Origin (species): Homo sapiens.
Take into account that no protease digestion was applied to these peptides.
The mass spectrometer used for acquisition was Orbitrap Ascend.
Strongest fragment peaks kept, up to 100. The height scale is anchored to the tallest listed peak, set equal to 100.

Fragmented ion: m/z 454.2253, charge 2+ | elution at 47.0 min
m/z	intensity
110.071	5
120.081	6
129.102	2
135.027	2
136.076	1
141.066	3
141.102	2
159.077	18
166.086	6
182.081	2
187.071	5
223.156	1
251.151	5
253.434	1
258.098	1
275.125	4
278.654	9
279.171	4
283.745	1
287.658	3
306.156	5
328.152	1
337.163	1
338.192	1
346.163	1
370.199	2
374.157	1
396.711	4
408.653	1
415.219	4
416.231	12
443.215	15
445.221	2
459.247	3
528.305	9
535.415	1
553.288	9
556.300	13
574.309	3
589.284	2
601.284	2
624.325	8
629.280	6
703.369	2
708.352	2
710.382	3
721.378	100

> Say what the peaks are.
166.086: y1
279.171: y2
416.231: y3
553.288: y4
624.325: y5
721.378: y6
396.711: y7 2+
187.071: b2
629.280: b6
159.077: a2
601.284: a6
445.221: prec-H2O 2+
223.156: int HL-CO
251.151: int HL
275.125: int HH
306.156: int PAH
346.163: int AHH
443.215: int PAHH
459.247: int AHHL
556.300: int PAHHL
110.071: immonium H
120.081: immonium F

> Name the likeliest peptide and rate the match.
1. DAPAHHLF 0.99